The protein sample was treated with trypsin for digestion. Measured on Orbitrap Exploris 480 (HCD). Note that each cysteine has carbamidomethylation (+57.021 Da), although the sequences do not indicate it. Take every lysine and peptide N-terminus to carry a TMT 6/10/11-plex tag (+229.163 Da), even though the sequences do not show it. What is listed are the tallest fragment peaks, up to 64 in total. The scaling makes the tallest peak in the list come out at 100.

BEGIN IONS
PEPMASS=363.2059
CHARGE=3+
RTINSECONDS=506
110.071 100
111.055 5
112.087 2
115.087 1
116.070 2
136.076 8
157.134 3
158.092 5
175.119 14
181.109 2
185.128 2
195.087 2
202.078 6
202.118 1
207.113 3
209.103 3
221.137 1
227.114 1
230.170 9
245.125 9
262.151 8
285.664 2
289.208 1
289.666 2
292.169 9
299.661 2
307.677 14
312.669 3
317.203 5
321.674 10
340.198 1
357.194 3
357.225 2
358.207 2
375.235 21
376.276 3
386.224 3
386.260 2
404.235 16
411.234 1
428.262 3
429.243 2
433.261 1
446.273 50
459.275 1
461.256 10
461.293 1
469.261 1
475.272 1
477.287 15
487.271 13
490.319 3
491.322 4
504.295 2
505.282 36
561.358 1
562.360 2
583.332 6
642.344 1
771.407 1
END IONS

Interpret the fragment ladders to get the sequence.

The 3+ precursor at m/z 363.2059 corresponds to a neutral mass of 1086.596 Da.

From a start of water plus a proton (19.018), the y ions read from the C-terminal end:
y1 175.119: +156.101 = R
y2 262.151: +87.032 = S
y3 375.235: +113.084 = L/I
y4 446.273: +71.038 = A
y5 583.332: +137.059 = H
y7 771.407: +188.075 = possibly G + M, or S + T
From the final y ion to the whole peptide (MH+): 316.20 = S with the terminal +229.16

The b series is read from the N-terminus and starts from a proton (1.007):
b1 317.203: +316.196 = S with the terminal +229.16
b2 404.235: +87.032 = S
b3 505.282: +101.047 = T
b4 642.344: +137.062 = H

For the matched peptide, SSTHALSR, the calculated mass is 1086.598 Da. Telling L from I takes more than these masses.

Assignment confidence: 0.99
Matched peaks: 175.119 y1; 262.151 y2; 375.235 y3; 446.273 y4; 583.332 y5; 292.169 y5++; 771.407 y7; 317.203 b1; 404.235 b2; 505.282 b3; 642.344 b4; 321.674 b4++; 357.194 b5++; 158.092 y1-NH3; 245.125 y2-NH3; 357.225 y3-H2O; 358.207 y3-NH3; 428.262 y4-H2O; 429.243 y4-NH3; 386.224 b2-H2O; 487.271 b3-H2O; 312.669 b4-H2O++; 289.208 a1; 477.287 a3; 157.134 AL-CO internal; 181.109 HA-CO internal; 185.128 AL internal; 209.103 HA internal; 110.071 immonium H; 112.087 immonium R-NH3; 230.170 tag ion